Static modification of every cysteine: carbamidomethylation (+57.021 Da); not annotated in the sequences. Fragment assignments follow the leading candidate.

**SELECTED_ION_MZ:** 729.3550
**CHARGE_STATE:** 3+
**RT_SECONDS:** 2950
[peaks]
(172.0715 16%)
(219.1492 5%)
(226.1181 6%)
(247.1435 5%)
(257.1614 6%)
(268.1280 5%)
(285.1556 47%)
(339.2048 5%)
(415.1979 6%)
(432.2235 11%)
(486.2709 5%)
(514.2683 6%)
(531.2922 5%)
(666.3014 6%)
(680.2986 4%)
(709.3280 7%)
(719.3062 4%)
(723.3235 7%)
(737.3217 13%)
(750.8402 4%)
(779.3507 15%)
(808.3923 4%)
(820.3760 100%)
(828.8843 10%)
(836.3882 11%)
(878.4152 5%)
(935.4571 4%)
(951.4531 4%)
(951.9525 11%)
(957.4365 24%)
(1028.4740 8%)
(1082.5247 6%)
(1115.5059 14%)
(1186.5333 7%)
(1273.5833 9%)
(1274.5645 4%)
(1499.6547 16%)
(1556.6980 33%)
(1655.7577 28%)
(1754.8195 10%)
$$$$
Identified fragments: [(666.30, "y5"), (723.32, "y6"), (820.38, "y7"), (957.44, "y8"), (1028.47, "y9"), (1115.51, "y10"), (1186.53, "y11"), (1273.58, "y12"), (1499.65, "y14"), (1556.70, "y15"), (1655.76, "y16"), (1754.82, "y17"), (951.45, "y18^2"), (172.07, "b2"), (285.16, "b3"), (432.22, "b4"), (531.29, "b5"), (268.13, "b3-17"), (415.20, "b4-17"), (514.27, "b5-17"), (257.16, "a3"), (219.15, "FV-28 internal"), (226.12, "GPA internal"), (247.14, "FV internal")]
ID: NGLFVVGPESASAHPGPACYR
Certainty: very high, 99%
Modified residues: only the fixed ones
Theoretical neutral mass: 2185.0375 Da
Matched intensity: 78%
Bonds covered: 14 of 20
From protein: 5-oxoprolinase (SMACR_03136, A0A8S8ZXX1)
Protein positions: 395-415
Order not shown by the fragments: N1-G2, P8-E9, P17-R21

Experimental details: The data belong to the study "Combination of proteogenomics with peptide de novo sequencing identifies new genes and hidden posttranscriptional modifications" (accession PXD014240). Sample from Sordaria macrospora. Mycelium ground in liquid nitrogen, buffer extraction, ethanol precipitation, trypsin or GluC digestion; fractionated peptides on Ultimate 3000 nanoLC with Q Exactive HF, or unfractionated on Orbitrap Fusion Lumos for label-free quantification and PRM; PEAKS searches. Sample details: strain: R19027 (wild type); genotype: wild type; genome: PRJNA391581; material: mycelium; time: 7 days; medium: BMM liquid medium; method: trypsin digestion, pH 8. Peptides were generated by digestion with trypsin.